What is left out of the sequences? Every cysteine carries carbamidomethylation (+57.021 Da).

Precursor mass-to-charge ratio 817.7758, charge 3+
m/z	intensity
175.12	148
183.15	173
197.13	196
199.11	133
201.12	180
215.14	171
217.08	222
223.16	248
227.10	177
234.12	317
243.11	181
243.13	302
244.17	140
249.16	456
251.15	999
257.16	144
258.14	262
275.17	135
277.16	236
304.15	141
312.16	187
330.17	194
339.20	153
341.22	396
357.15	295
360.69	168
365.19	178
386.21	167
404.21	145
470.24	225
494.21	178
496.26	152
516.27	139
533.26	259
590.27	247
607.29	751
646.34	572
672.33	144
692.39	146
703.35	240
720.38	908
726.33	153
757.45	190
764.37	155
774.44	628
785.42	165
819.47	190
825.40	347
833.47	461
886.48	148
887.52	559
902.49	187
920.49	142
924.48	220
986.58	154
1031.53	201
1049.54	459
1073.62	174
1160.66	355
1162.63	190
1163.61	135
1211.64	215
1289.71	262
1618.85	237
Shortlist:
1. LHNNQLISELESSVIKLEEQK	almost certain, 99%
Bond coverage: 17 of 20
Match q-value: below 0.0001
Residues whose order the peaks leave open: L1-H2, N4-Q5, Q20-K21
Peak annotations: 251.15 (b2) | 720.38 (b6) | 607.29 (b5) | 774.44 (y6) | 646.34 (y5) | 887.52 (y7) | 833.47 (b7) | 1049.54 (b9) | 1160.66 (y10) | 243.13 (int. EL) | 357.15 (int. NNQ) | 258.14 (y2-NH3) | 1289.71 (y11) | 533.26 (y4) | 223.16 (a2) | 590.27 (b5-NH3) | 703.35 (b6-NH3) | 1618.85 (y14) | 470.24 (int. NNQL) | 217.08 (int. SE) | 1031.53 (b9-H2O) | 330.17 (int. ISE) | 1162.63 (b10) | 312.16 (int. ISE-H2O) | 902.49 (b8-H2O) | 243.11 (int. NQ) | 201.12 (int. IS) | 494.21 (int. HNNQ) | 365.19 (b3) | 1073.62 (y9) | 215.14 (int. EL-CO) | 360.69 (b6++) | 386.21 (y3-H2O) | 986.58 (y8) | 692.39 (a6) | 404.21 (y3) | 257.16 (y2-H2O) | 920.49 (b8) | 304.15 (b5++) | 516.27 (b9-H2O++) | 275.17 (y2)

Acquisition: Sample source (organism): Homo sapiens. Experimental condition: material: in vitro kinase reaction (recombinant GST-HIF1a); treatment: kinase: PLK1 T210D (active). Protease used: trypsin. Peptides were fragmented with HCD and the spectra were recorded on Q Exactive.